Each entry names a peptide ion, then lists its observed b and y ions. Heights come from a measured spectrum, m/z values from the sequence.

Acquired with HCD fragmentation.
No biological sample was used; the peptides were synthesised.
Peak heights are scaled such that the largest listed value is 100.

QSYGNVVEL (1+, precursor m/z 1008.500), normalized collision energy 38
216.098 / 100.0 (b2)
379.161 / 47.0 (b3)
436.183 / 32.1 (b4)
550.226 / 24.8 (b5)
132.102 / 13.8 (y1)

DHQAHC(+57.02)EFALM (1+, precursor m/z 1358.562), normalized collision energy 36
452.189 / 100.0 (b4)
381.152 / 78.5 (b3)
589.248 / 76.5 (b5)
878.321 / 59.0 (b7)
1096.427 / 53.9 (b9)
253.093 / 51.9 (b2)
1025.389 / 50.3 (b8)
749.278 / 47.9 (b6)
907.380 / 31.5 (y7)
1209.511 / 19.1 (b10)
978.417 / 9.2 (y8)
1243.535 / 8.9 (y10)
1106.476 / 3.3 (y9)
770.321 / 2.4 (y6)
263.142 / 1.7 (y2)
481.248 / 0.9 (y4)

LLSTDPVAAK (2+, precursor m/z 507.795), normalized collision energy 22
788.415 / 100.0 (y8)
227.175 / 53.5 (b2)
485.308 / 8.6 (y5)
701.383 / 8.4 (y7)
901.499 / 6.1 (y9)
314.207 / 5.2 (b3)
451.253 / 4.4 (y9^2+)
600.335 / 4.3 (y6)
394.711 / 2.8 (y8^2+)
530.282 / 2.6 (b5)
289.187 / 1.4 (y3)
147.113 / 1.2 (y1)
218.150 / 1.0 (y2)
726.403 / 0.5 (b7)
797.440 / 0.4 (b8)
868.477 / 0.4 (b9)
415.255 / 0.4 (b4)
388.255 / 0.1 (y4)
351.195 / 0.1 (y7^2+)